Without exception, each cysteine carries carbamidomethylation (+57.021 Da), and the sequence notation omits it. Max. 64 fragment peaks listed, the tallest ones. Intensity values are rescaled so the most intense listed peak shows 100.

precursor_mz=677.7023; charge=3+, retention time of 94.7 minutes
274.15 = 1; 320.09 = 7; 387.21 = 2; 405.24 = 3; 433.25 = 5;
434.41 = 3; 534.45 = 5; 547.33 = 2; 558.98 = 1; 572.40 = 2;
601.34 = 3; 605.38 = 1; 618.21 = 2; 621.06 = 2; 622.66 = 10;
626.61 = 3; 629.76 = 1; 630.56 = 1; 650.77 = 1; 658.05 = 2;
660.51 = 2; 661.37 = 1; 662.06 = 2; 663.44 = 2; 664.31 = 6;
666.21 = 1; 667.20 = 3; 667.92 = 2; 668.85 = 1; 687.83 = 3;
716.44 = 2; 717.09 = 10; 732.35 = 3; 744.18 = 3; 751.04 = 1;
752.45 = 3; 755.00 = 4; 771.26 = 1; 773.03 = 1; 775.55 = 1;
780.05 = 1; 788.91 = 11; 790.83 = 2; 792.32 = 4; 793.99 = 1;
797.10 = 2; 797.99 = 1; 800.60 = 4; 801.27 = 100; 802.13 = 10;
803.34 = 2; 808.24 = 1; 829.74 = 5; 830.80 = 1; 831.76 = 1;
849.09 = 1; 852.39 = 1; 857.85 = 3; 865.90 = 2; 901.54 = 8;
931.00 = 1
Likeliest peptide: GFIIPGLRVN(deam)GMDILCVR
P(correct): 0.60
Could also be: something unlisted (confidence 0.40)
Neutral mass: 2030.085 Da
Ion assignments:
y4: 547.33
y13(2+): 752.45
y14(2+): 801.27

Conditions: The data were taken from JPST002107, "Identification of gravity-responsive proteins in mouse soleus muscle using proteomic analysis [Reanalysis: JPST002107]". The biological source of the sample is Mus musculus. enzyme=trypsin. Instrument: LTQ Orbitrap Elite, CID. Fragment tolerance: 0.5 m/z.